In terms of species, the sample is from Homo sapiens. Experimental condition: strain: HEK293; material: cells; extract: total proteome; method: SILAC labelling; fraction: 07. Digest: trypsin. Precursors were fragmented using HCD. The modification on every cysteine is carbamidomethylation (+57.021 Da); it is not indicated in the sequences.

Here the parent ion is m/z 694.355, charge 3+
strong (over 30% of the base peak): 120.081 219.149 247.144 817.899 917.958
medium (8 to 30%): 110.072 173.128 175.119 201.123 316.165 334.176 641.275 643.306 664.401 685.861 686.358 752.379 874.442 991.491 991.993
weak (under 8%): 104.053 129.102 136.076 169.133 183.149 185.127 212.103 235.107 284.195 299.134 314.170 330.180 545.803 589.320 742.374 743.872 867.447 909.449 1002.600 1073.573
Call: VFSLMDPNSPERVTFVSR
Match confidence: 0.90
Modified residues: none
Formula: C92H145N25O28S
Monoisotopic mass: 2080.0412 Da
Intensity explained: 85%
Bond coverage: 8 of 17
From protein: Golgi to ER traffic protein 4 homolog (GET4, Q7L5D6)
Position in protein: 111-128
Neutral mass: 2080.043 Da
Fragment annotation: 104.05 is immonium M; 120.08 is immonium F; 173.13 is internal-SL-CO; 175.12 is y1; 201.12 is internal-SL; 212.10 is internal-PN; 219.15 is a2; 235.11 is internal-FS; 247.14 is b2; 299.13 is internal-PNS; 316.17 is b3-H2O; 334.18 is b3; 545.80 is y9++; 589.32 is y10++; 685.86 is y12-H2O++; 686.36 is y12-NH3++; 743.87 is y13-NH3++; 752.38 is y13++; 817.90 is y14++; 874.44 is y15++; 909.45 is y16-NH3++; 917.96 is y16++; 991.49 is y17++; 991.99 is y17++ isotope; 1073.57 is y9-NH3